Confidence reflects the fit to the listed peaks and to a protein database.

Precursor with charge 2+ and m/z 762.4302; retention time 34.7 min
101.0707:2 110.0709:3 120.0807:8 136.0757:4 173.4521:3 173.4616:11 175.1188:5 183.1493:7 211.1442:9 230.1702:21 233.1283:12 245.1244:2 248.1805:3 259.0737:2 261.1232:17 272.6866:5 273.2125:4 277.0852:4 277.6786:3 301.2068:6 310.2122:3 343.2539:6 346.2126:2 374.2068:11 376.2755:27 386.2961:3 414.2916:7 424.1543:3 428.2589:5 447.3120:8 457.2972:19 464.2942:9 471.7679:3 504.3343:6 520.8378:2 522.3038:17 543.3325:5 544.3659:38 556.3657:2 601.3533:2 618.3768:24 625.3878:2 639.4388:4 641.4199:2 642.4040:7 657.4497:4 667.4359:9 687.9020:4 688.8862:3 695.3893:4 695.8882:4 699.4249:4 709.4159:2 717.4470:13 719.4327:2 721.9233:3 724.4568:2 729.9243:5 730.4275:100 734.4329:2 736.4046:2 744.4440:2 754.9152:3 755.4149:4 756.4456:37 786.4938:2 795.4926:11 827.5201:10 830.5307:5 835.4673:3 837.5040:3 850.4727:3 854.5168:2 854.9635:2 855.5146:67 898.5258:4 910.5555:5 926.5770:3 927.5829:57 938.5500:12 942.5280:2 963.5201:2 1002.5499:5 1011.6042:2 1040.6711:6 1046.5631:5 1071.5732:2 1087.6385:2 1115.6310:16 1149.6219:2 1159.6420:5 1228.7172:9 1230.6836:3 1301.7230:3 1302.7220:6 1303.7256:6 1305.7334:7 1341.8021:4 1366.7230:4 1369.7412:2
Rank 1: (tmt)-ALM(ox)QVVDFLSR (probable, 90%)
Modifications: a TMT 6/10/11-plex tag on the N-terminus and oxidation on M3
Calculated mass: 1522.8380 Da
Mass error: +5.1 ppm
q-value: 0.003
Protein match: NIF3-like protein 1 (NIF3L1, Q9GZT8)
Position in protein: 217-227
Protein's organism: Homo sapiens
Measured neutral mass: 1522.846 Da
Residues the ladder does not order: V6-D7, L9-S10
Assignments:
imm Q: 101.07
imm F: 120.08
y1: 175.12
cleaved tag: 230.17
y2-NH3: 245.12
a1: 273.21
b1: 301.21
a2: 386.30
b2: 414.29
y4: 522.30
b4-CH4SO: 625.39
b5-CH4SO: 724.46
p-CH4SO 2+: 730.43
y6: 736.40
y7: 835.47
b7-CH4SO: 938.55
y8: 963.52
b7: 1002.55
y9-CH4SO: 1046.56
b8: 1149.62
y10-CH4SO: 1159.64

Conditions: Organism of origin: Homo sapiens. Sample conditions: material: sperm from semen; clinical group: normal. The digesting enzyme was trypsin. Acquired on Orbitrap Fusion with HCD.